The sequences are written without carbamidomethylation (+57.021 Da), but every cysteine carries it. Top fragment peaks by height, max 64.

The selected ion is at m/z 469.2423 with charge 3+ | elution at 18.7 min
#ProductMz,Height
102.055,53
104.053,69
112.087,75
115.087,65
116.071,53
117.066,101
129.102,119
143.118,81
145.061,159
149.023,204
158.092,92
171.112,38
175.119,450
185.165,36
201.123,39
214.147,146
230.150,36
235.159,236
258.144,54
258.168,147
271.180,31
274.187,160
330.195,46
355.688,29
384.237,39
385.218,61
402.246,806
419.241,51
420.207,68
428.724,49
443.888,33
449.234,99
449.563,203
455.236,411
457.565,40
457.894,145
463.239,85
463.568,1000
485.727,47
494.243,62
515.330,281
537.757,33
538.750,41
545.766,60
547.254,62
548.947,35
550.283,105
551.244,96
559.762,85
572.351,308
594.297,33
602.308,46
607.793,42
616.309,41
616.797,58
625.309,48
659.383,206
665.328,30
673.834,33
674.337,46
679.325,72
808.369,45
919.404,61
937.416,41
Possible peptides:
1. RRREEEMMIR: 99%
Elemental formula: C55H100N22O17S2 | Error: -2.0 ppm | Protein match: Splicing factor, proline- and glutamine-rich (SFPQ, P23246) | Neutral mass: 1404.705 Da | Residues the ladder does not order: none
Labelled peaks:
175.119  y1+
419.241  y3+
550.283  y4+
679.325  y5+
808.369  y6+
937.416  y7+
547.254  y8++
625.309  y9++
235.159  b3++
428.724  b6++
494.243  b7++
559.762  b8++
616.309  b9++
158.092  y1-NH3+
271.180  y2-NH3+
919.404  y7-H2O+
538.750  y8-NH3++
616.797  y9-NH3++
355.688  b5-NH3++
420.207  b6-NH3++
485.727  b7-NH3++
551.244  b8-NH3++
607.793  b9-NH3++
463.239  precursor-H2O+++
463.568  precursor-NH3+++
102.055  immonium E
104.053  immonium M
112.087  immonium R-NH3

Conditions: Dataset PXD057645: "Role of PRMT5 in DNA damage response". Organism(s): Homo sapiens. Sample conditions: treatment: untreated. The protease here was trypsin. The spectra come from Orbitrap Exploris 240, and fragmentation was by HCD.